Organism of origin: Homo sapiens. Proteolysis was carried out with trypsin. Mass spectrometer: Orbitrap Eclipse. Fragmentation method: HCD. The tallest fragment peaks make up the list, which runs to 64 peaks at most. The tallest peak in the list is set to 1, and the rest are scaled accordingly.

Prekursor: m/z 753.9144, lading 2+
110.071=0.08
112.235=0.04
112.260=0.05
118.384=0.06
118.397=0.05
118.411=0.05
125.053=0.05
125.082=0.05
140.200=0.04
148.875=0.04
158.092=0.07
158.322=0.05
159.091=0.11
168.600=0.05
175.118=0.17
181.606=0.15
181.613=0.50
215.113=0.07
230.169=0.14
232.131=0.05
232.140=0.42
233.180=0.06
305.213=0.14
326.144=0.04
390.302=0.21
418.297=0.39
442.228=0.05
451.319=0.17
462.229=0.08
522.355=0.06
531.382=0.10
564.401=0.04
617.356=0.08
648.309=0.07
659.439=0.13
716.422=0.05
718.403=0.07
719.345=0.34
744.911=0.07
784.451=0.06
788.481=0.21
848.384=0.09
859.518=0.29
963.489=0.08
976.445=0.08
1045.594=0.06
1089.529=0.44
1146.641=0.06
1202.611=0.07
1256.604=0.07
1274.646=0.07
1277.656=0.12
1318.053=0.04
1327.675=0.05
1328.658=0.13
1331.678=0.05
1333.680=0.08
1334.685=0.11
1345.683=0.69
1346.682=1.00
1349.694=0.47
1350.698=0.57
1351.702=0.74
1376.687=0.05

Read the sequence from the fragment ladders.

Converting the precursor at m/z 753.9144 (2+) to neutral mass gives 1505.814 Da.

The y series goes from the C-terminus, and its starting value is water plus a proton (19.018):
y1 175.118: +156.100 = R
y2 232.140: +57.022 = G
y4 462.229: +230.089 = tentatively E + T, or M + V, order unknown
y5 648.309: +186.080 = W
y6 719.345: +71.036 = A
y7 848.384: +129.039 = E
y8 976.445: +128.061 = Q
y9 1089.529: +113.084 = L/I
MH+ minus the last y ion: 417.29 = L/I with the terminal +304.21

From a start of one proton (1.007), the b ions read from the N-terminal end:
b1 418.297: +417.290 = L/I with the terminal +304.21
b2 531.382: +113.085 = L/I
b3 659.439: +128.057 = Q
b4 788.481: +129.042 = E
b5 859.518: +71.037 = A
b6 1045.594: +186.076 = W
b7 1146.641: +101.047 = T
From the final b ion to the whole peptide (MH+ minus water): 342.17 = tentatively R + W, order unknown

b 1146.641 plus y 232.140 differs from the neutral mass plus two protons by 129.05 = E

Peptide matched to the spectrum: (+304.21)-ILQEAWTEGR, computed mass 1505.816 Da. Telling L from I takes more than these masses.

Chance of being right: 99%
Assigned peaks: 158.09 -> y1-17 | 159.09 -> imm. W | 175.12 -> y1 | 215.11 -> y2-17 | 232.14 -> y2 | 305.21 -> intact tag | 390.30 -> a1 | 418.30 -> b1 | 442.23 -> internal LQEA | 462.23 -> y4 | 531.38 -> b2 | 648.31 -> y5 | 659.44 -> b3 | 719.35 -> y6 | 744.91 -> prec-18^2 | 788.48 -> b4 | 848.38 -> y7 | 859.52 -> b5 | 976.45 -> y8 | 1045.59 -> b6 | 1089.53 -> y9 | 1146.64 -> b7